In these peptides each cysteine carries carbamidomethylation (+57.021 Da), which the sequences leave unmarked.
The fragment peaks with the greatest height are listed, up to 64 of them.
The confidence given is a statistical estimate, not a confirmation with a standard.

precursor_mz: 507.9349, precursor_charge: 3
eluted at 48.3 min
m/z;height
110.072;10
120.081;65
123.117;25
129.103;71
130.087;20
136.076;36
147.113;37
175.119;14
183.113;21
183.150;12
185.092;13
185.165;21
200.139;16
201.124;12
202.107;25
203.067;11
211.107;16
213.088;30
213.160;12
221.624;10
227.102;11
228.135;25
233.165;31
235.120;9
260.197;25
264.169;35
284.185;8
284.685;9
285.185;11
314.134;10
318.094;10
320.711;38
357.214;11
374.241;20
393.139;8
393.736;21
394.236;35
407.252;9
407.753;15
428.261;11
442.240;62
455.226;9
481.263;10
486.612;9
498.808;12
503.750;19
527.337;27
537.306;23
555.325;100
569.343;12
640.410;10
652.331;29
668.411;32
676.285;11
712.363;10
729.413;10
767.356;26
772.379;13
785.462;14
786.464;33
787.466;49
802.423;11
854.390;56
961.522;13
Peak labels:
- b5, 555.33
- y1-H2O, 129.10
- b4, 442.24
- y7, 854.39
- y1, 147.11
- Y immonium, 136.08
- b6, 668.41
- y5, 652.33
- y6, 767.36
- y2, 260.20
- y4, 537.31
- y1-NH3, 130.09
- y3, 374.24
- y3-NH3, 357.21
- b4^2+, 221.62
- internal-SDD, 318.09
- a6, 640.41
- internal-DYN, 393.14
First choice: VARDILSDDYNLK
Confidence: 0.99
Chemical formula: C66H108N18O23
Theoretical neutral mass: 1520.7835 Da
Precursor mass error: -0.4 ppm
Bond coverage: 9 of 12
Measured neutral mass: 1520.783 Da
Order taken from the database: V1-D4

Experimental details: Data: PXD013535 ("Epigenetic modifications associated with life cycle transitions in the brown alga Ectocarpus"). The sample analysed here came from Ectocarpus siliculosus. Recorded for this sample: strain: Ec32; material: histones from isolated nuclei; extract: acid-extracted histones, SDS-PAGE gel band, protease digest. The enzyme used for digestion was trypsin. Setup: Q Exactive HF-X, HCD.